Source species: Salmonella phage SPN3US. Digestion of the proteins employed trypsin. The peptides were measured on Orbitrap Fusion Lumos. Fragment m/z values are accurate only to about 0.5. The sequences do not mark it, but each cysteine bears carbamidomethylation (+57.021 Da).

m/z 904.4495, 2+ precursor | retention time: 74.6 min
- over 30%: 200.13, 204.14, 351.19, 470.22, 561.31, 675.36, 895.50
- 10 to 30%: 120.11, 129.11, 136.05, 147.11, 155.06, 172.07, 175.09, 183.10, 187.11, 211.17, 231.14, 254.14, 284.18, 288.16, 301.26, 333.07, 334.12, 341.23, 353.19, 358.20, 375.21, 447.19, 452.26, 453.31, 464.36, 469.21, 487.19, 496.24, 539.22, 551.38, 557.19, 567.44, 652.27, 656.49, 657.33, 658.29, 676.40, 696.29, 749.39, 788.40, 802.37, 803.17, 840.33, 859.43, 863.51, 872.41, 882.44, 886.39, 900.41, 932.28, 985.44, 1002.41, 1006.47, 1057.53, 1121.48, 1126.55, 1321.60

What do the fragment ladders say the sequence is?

The precursor has m/z 904.4495 and charge 2+, which gives a neutral mass of 1806.884 Da.

y series, C-terminal residue first, counted from water plus a proton (19.018):
y1 147.11: +128.09 = K/Q
y2 204.14: +57.03 = G
y3 351.19: +147.05 = F
y4 464.36: +113.17 = L/I
y5 561.31: +96.95 = P
y6 675.36: +114.05 = N
y7 788.40: +113.04 = L/I
y8 859.43: +71.03 = A
y9 1006.47: +147.04 = perhaps F, or M(+15.99)
y10 1121.48: +115.01 = D
y12 1321.60: +200.12 = a gap, perhaps A + E, or L/I + S, or T + V
Interval from the last y ion to the full peptide (MH+): 486.29 = a gap, left open

Stepping through the b ions from the N-terminus, beginning from a proton (1.007):
b2 200.13: +199.12 = a gap, perhaps A + K/Q
b3 301.26: +101.13 = T
b4 358.20: +56.94 = G
b5 487.19: +128.99 = E
b(n) 802.37: +315.18 = a gap, perhaps E + W

Combined: (199.12 Da)TGE(200.12 Da)D(147.04 Da)ALNPLFG(K/Q). These steps give only the mass of each gap. L stands for leucine or isoleucine, which have the same mass.

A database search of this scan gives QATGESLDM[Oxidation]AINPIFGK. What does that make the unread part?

199.12: QA, 199.096 by calculation
200.12: SL, 200.116 by calculation
147.04: M[Oxidation], 147.035 by calculation
Peptide mass: 1806.882 Da (calculated).

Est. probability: 99%
Ions assigned: 147.11 (y1), 204.14 (y2), 351.19 (y3), 464.36 (y4), 561.31 (y5), 675.36 (y6), 788.40 (y7), 859.43 (y8), 1006.47 (y9), 1121.48 (y10), 1321.60 (y12), 200.13 (b2), 301.26 (b3), 358.20 (b4), 487.19 (b5), 802.37 (b8), 129.11 (y1-H2O), 187.11 (y2-NH3), 334.12 (y3-NH3), 658.29 (y6-NH3), 183.10 (b2-NH3), 284.18 (b3-NH3), 469.21 (b5-H2O), 470.22 (b5-NH3), 557.19 (b6-NH3), 932.28 (b9-NH3), 1002.41 (b10-H2O), 172.07 (a2), 895.50 (prec-H2O++), 120.11 (imm(F)), 676.40 (y6 M+1)